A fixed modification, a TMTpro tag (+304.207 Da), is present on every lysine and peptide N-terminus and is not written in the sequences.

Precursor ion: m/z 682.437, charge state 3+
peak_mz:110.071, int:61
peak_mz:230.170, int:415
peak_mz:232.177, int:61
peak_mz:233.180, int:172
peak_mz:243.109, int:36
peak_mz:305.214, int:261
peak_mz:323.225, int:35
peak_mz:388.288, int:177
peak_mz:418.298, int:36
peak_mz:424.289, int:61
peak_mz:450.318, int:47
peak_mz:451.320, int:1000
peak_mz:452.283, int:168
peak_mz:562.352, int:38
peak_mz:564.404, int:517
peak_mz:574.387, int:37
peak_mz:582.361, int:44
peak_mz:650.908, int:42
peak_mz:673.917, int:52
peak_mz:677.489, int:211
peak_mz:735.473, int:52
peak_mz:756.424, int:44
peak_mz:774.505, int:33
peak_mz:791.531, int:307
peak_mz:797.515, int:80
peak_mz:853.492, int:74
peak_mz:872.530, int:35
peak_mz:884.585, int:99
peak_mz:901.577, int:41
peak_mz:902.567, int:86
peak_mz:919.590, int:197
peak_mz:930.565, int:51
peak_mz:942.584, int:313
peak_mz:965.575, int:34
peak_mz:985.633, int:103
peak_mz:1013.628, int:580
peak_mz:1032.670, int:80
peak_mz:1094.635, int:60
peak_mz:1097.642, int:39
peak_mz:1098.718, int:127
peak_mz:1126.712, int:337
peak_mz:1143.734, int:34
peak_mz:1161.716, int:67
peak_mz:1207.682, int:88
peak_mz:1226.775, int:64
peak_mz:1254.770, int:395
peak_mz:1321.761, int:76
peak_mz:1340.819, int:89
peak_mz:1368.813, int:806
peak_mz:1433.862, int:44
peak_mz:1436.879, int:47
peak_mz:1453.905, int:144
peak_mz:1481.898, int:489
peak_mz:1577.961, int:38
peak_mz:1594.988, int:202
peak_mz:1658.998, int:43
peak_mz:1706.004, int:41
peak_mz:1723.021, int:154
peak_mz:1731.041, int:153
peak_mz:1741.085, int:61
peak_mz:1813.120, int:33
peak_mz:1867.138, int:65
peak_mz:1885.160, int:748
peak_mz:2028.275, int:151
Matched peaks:
243.109,internal-QN
305.214,cleaved tag
424.289,a1
451.320,y1
452.283,b1
562.352,internal-KE
564.404,y2
677.489,y3
774.505,y4-NH3
791.531,y4
797.515,y8 2+
884.585,b2
902.567,y5-NH3
919.590,y5
985.633,a3
1013.628,b3
1032.670,y6
1098.718,a4
1126.712,b4
1161.716,y7
1226.775,a5
1254.770,b5
1340.819,a6
1368.813,b6
1453.905,a7
1481.898,b7
1577.961,b8-NH3
1594.988,b8
Shortlist:
- FKEIQNLIK (almost certain, 99%)
Calculated monoisotopic mass: 2044.2866 Da; Bonds covered: 8 of 8; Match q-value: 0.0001; Organism: Mus musculus; Neutral mass: 2044.289 Da

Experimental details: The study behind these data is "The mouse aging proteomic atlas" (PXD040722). This sample is of Mus musculus origin. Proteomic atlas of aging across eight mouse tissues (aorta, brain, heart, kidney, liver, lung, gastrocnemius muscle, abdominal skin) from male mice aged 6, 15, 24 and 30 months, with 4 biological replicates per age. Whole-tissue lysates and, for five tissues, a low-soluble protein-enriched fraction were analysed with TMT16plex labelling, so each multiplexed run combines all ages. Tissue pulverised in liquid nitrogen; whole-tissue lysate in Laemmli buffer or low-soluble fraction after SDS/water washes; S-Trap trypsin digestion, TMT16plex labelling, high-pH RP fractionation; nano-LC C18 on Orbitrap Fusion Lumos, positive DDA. Sample details: strain: C57BL/6J; genotype: wild type; mixed in run: ages 6, 15, 24 and 30 months. Digestion protease: trypsin. Instrument = Orbitrap Fusion Lumos.